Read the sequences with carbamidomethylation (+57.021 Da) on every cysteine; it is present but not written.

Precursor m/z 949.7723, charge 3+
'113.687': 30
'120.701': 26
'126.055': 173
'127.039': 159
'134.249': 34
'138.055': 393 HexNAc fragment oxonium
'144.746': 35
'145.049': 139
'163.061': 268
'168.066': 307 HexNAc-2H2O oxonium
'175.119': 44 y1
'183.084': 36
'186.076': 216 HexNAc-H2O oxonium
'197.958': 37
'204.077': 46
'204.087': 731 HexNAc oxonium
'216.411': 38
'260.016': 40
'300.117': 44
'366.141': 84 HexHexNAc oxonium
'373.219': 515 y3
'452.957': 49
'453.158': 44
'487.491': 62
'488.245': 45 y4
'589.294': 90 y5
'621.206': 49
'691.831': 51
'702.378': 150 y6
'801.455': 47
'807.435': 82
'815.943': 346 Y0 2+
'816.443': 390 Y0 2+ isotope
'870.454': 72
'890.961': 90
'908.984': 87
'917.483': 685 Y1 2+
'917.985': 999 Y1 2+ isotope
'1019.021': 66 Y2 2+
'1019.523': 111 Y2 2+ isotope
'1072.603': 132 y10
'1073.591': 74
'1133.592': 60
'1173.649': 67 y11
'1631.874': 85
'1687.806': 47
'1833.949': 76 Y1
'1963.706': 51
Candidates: {"GKAN[Glycan:HexNAc2Hex5]STGTLVITDPTR": 0.90}
PTMs: an N-glycan of composition HexNAc2Hex5 on N4 | Molecular formula: C114H195N23O60 | Monoisotopic mass: 2846.2915 Da | Error: +1.3 ppm | Intensity explained: 73% | Protein: Contactin-1 (CNTN1, Q12860) | Location: 491-506 | Protein's organism: Homo sapiens

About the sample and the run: Species sampled: Homo sapiens. Sample conditions: run type: fraction series; material: purified dynactin complex from brain; treatment: BS3 crosslinking; dose: 1.5 mM BS3; time: 2 hours crosslinking at 4 °C; extract: strong cation exchange crosslink enrichment; fraction: SCX fractions 16-17. The protease here was trypsin. Acquisition was done on Orbitrap Fusion Lumos.